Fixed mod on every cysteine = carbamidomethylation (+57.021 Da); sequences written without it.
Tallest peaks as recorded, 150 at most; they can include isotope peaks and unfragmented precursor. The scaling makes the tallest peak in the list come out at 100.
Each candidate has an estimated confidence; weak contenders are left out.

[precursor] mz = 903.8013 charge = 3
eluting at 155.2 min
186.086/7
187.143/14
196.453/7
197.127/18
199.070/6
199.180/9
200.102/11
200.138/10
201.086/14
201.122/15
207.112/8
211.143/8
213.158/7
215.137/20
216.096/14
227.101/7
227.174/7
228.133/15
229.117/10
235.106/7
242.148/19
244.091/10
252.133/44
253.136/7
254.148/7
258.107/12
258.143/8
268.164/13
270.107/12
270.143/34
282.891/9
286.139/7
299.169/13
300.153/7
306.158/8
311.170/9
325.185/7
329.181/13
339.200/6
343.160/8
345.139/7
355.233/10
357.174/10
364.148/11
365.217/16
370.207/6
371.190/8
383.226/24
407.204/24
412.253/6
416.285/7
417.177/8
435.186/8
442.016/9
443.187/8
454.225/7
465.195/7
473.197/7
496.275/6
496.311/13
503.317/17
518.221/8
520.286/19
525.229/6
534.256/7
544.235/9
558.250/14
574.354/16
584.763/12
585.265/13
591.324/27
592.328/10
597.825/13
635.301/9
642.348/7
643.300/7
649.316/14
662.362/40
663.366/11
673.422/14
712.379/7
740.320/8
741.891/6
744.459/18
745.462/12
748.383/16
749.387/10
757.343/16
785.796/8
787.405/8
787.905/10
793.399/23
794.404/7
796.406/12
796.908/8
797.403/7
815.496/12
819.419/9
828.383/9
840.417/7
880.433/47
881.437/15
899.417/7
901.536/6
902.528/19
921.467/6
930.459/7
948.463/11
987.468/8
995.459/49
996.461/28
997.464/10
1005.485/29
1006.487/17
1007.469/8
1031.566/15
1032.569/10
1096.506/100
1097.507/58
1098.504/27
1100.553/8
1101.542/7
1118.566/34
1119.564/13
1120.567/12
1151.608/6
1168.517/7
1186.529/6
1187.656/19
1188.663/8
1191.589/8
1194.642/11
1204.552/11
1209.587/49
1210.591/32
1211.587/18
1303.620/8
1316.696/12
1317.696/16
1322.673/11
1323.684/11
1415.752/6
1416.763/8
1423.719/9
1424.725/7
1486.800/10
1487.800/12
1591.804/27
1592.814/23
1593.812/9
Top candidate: LTAYEAVAEGIPATLITDSMAALTMR [99%]
Molecular formula: C118H197N29O39S2
Precursor error: +2.1 ppm
Explained intensity: 61%
Bond coverage: 19 of 25
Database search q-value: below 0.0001
Measured neutral mass: 2708.382 Da
Labelled peaks:
1096.506,y10
1097.507,y10 13C
1209.587,y11
995.459,y9
880.433,y8
252.133,y4-NH3++
662.362,y6
270.143,internal PAT
1118.566,b11
1210.591,y11 13C
1005.485,b10
996.461,y9 13C
591.324,y5
1591.804,y15
1098.504,y10 13C2
383.226,internal IPAT
407.204,y3
1592.814,y15 13C
793.399,y7
215.137,b2
242.148,internal AVA
520.286,y4
1211.587,y11 13C2
197.127,b2-H2O
1006.487,b10 13C
748.383,b7
881.437,y8 13C
649.316,b6
187.143,a2
201.086,internal EA
1119.564,b11 13C
268.164,b3-H2O
496.311,internal PATLI
258.107,internal AEG
1120.567,b11 13C2
796.406,y15++
1323.684,y12 13C
364.148,internal AYE
1322.673,y12
948.463,b9
663.366,y6 13C
787.905,y15-H2O++ 13C
997.464,y9 13C2
592.328,y5 13C
357.174,internal VAEG
749.387,b7 13C
1423.719,y13
1593.812,y15 13C2
199.180,internal LI-CO
819.419,b8
207.112,internal AY-CO
796.908,y15++ 13C
211.143,internal IP
306.158,y2
435.186,internal AYEA
787.405,y15-H2O++
987.468,b10-H2O
371.190,internal EAVA
1100.553,b11-H2O
1191.589,y11-H2O
794.404,y7 13C
1424.725,y13 13C
235.106,internal AY
465.195,internal TAYE
300.153,internal EAV
797.403,y15++ 13C2
227.174,internal LI
930.459,b9-H2O
339.200,internal GIPA

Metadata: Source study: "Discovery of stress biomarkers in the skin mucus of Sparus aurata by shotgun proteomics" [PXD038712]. The origin of the sample is Sparus aurata. Conditions of this sample: material: skin mucus; treatment: hypoxia. Digest: trypsin. MS used: Q Exactive.